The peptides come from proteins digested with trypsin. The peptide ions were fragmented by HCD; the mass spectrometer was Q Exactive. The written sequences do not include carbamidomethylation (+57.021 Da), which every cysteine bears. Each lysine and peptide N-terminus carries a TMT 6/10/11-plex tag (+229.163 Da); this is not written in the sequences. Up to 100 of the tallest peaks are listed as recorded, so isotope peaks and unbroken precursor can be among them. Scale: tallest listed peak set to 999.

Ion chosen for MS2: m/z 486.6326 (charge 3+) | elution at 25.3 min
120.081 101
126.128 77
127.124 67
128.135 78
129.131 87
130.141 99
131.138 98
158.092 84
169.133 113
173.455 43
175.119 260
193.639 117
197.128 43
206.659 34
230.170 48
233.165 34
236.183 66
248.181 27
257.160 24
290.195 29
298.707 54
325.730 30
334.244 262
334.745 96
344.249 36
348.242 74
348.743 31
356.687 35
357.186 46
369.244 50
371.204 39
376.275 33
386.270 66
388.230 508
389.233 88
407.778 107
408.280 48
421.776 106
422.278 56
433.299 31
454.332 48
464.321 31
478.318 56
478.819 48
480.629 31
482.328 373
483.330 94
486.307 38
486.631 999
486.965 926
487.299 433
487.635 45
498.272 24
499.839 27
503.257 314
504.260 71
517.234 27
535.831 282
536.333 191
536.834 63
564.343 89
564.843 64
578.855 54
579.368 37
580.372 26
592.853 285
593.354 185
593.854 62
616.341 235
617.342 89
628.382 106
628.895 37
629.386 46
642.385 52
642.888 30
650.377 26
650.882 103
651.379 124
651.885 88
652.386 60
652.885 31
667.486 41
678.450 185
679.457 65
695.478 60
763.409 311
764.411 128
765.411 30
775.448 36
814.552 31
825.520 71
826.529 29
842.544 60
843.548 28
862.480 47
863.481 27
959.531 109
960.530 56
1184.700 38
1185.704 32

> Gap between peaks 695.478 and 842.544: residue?
That is a gap of 147.066, so it matches phenylalanine (F) (residue mass 147.068).

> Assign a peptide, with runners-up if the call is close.
RIPVFLDGGVR
Chance of being right: 99%

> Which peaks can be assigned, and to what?
486.631 precursor(3+) | 486.965 precursor(3+) iso1 | 388.230 y(4) | 487.299 precursor(3+) iso2 | 482.328 b(2)-NH3 | 503.257 y(5) | 763.409 y(7) | 592.853 b(9)(2+) | 535.831 b(7)(2+) | 175.119 y(1) | 616.341 y(6) | 536.333 b(7)(2+) iso1 | 593.354 b(9)(2+) iso1 | 678.450 b(4)-NH3 | 764.411 y(7) iso1 | 193.639 b(1)(2+) | 169.133 internal-PV-CO | 959.531 y(9) | 421.776 b(5)(2+) | 120.081 imm(F) | 130.141 reporter ion | 131.138 reporter ion | 483.330 b(2)-NH3 iso1 | 564.343 b(8)(2+) | 617.342 y(6) iso1 | 389.233 y(4) iso1 | 129.131 reporter ion | 158.092 y(1)-NH3 | 128.135 reporter ion | 126.128 reporter ion | 348.242 b(4)(2+) | 825.520 b(5)-NH3 | 504.260 y(5) iso1 | 127.124 reporter ion | 386.270 b(1) | 679.457 b(4)-NH3 iso1 | 564.843 b(8)(2+) iso1 | 536.834 b(7)(2+) iso2 | 593.854 b(9)(2+) iso2 | 695.478 b(4) | 842.544 b(5) | 422.278 b(5)(2+) iso1 | 478.318 b(6)(2+) | 960.530 y(9) iso1 | 298.707 b(3)(2+) | 642.385 b(10)(2+) | 478.819 b(6)(2+) iso1 | 230.170 intact tag | 862.480 y(8) | 487.635 precursor(3+) iso3 | 197.128 internal-PV | 667.486 a(4) | 371.204 y(4)-NH3 | 1184.700 b(9) | 1185.704 b(9) iso1 | 814.552 a(5) | 348.743 b(4)(2+) iso1 | 480.629 precursor-H2O(3+) | 642.888 b(10)(2+) iso1 | 765.411 y(7) iso2 | 826.529 b(5)-NH3 iso1 | 290.195 b(3)-NH3(2+) | 843.548 b(5) iso1 | 863.481 y(8) iso1 | 257.160 y(2)-NH3